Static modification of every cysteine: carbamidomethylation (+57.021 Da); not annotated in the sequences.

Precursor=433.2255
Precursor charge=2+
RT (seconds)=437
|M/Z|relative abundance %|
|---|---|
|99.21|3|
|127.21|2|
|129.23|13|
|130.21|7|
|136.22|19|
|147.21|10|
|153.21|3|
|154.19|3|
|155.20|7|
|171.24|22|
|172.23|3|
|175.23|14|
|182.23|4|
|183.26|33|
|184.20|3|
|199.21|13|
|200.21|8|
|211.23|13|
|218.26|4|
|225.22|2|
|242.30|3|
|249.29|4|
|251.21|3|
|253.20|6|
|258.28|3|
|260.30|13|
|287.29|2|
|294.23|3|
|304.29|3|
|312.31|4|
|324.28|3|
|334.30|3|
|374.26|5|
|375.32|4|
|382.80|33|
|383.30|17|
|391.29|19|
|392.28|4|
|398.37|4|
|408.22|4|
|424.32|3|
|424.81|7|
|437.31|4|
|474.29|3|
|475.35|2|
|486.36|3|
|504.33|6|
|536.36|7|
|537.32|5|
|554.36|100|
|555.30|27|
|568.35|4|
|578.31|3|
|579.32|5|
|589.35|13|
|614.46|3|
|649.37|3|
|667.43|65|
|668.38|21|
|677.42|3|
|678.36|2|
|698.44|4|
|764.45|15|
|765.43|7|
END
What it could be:
1) TPIYSER, 99%
Calculated mass: 864.4341 Da; Precursor mass error: +2.7 ppm; Taxon: Nitrosopumilus maritimus; Residues the ladder does not order: none
Peak labels:
554.36: y4+
667.43: y5+
382.80: y6++
555.30: y4+ isotope
171.24: a2+
668.38: y5+ isotope
136.22: immonium Y
391.29: y3+
764.45: y6+
175.23: y1+
199.21: b2+
536.36: y4-H2O+
765.43: y6+ isotope
392.28: y3+ isotope
312.31: b3+
294.23: b3-H2O+
304.29: y2+
649.37: y5-H2O+
287.29: y2-NH3+
475.35: b4+

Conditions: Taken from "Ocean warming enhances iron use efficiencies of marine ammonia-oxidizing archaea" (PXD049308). This one is from Nitrosopumilus maritimus SCM1. Conditions of this sample: strain: SCM1; material: whole cells; medium: trace metal clean medium with 1 mM ammonia. The protease here was trypsin. Which instrument? Orbitrap Fusion. Fragments were measured at unit resolution, so match them within 0.5 m/z.